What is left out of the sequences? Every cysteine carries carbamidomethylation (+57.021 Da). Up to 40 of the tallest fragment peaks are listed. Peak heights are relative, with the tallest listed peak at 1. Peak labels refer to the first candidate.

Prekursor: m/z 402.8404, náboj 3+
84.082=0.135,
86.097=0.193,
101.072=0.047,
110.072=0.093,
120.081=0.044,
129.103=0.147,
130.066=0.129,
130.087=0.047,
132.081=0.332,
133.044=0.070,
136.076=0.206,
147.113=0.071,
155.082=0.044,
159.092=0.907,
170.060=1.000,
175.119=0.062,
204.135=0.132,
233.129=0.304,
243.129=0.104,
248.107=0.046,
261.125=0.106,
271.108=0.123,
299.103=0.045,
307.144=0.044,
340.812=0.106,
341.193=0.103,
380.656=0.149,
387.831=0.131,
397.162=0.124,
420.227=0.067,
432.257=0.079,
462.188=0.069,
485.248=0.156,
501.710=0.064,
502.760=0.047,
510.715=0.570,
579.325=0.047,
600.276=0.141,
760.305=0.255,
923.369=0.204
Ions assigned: 147.113 [y1 +K], 204.135 [y2 +G], 341.193 [y3 +H], 485.248 [y5 +GS], 243.129 [y5²⁺], 600.276 [y6 +D], 760.305 [y7 +C], 380.656 [y7²⁺], 923.369 [y8 +Y], 462.188 [y8²⁺], 510.715 [y9²⁺ +P], 340.812 [y9³⁺], 129.103 [y1-H2O], 130.087 [y1-NH3], 501.710 [y9-H2O²⁺], 397.162 [parent-NH3³⁺], 233.129 [internal-PY-CO], 261.125 [internal-PY], 84.082 [imm(K-NH3)], 110.072 [imm(H)], 133.044 [imm(C(cam))], 136.076 [imm(Y)], 159.092 [imm(W)]
Potential peptides:
- WPYCDGSHGK (0.99)
Modifications: only the fixed ones | Chemical formula: C53H71N15O16S | Calculated monoisotopic mass: 1205.4924 Da | Precursor error: +5.8 ppm | Share of listed intensity explained: 63% | Bonds covered: 8 of 9 | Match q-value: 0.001 | Stretches of unproven order: G6-S7

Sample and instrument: The sample comes from Caenorhabditis elegans. Recorded for this sample: fraction: gel slice 7. The peptides come from proteins digested with trypsin. Note that the data were acquired on Q Exactive with HCD fragmentation.